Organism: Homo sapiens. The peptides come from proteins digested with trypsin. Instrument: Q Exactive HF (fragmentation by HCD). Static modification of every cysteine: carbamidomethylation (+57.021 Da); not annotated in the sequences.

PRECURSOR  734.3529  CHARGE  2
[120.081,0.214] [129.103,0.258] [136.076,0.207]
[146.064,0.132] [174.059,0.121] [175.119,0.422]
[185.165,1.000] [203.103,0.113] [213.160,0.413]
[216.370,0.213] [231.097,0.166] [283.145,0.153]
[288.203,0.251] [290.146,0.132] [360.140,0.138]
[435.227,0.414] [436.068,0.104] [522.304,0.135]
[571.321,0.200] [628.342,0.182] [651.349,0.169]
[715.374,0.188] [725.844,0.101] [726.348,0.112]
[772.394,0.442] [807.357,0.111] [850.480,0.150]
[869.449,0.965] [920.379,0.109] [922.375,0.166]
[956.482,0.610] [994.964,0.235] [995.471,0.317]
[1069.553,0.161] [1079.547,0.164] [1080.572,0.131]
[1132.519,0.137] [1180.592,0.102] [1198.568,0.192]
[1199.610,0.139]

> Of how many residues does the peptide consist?
It contains 12 residues.

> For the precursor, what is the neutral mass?
By the relation M = (m/z − 1.00728) × 2, M is 1466.691 Da.

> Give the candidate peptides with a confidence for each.
* [Acetyl]-MNTNDAKEYLAR [confident]

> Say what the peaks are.
immonium Y 136.076; a1 146.064; b1 174.059; y1 175.119; y4 522.304; y5 651.349; parent-NH3++ 725.844; parent-NH3++ M+1 726.348; y7 850.480; y9 1079.547; y10 1180.592

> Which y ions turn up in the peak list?
y1, y4, y5, y7, y9 and y10.

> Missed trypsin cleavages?
1, C-terminal to K7.

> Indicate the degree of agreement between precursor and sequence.
theoretical_mz=734.3485; error=+6.0 ppm.

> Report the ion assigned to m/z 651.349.
The signal at m/z 651.349 corresponds to y5, namely the last 5 residues (EYLAR), charge 1+.